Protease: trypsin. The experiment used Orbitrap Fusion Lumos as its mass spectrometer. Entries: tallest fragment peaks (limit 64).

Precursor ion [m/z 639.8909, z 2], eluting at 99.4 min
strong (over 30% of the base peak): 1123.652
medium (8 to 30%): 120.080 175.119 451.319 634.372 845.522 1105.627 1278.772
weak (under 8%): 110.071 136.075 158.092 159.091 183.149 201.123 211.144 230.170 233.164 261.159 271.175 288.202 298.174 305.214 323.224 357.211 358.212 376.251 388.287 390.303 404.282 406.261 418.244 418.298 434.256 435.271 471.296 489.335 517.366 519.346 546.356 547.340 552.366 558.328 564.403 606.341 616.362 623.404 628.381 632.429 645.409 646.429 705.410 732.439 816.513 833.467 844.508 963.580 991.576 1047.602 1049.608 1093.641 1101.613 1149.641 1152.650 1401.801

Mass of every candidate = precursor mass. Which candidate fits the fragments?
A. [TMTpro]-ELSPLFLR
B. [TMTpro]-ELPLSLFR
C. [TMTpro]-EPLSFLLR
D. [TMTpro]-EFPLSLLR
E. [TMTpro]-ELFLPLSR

Answer: A
Totals of matched b and y ions: 11 for A, 7 for B, 5 for C, 5 for D and 5 for E.

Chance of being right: 0.99
Marked peaks:
120.080,immonium F
158.092,y1-NH3+
175.119,y1+
271.175,y2-NH3+
288.202,y2+
298.174,LSP internal
305.214,intact tag
358.212,y6-NH3++
406.261,a1+
418.244,y3-NH3+
434.256,b1+
435.271,y3+
471.296,PLFL internal
519.346,a2+
547.340,b2+
616.362,b3-H2O+
628.381,y5-NH3+
634.372,b3+
645.409,y5+
732.439,y6+
816.513,a5+
844.508,b5+
845.522,y7+
963.580,a6+
991.576,b6+
1278.772,parent+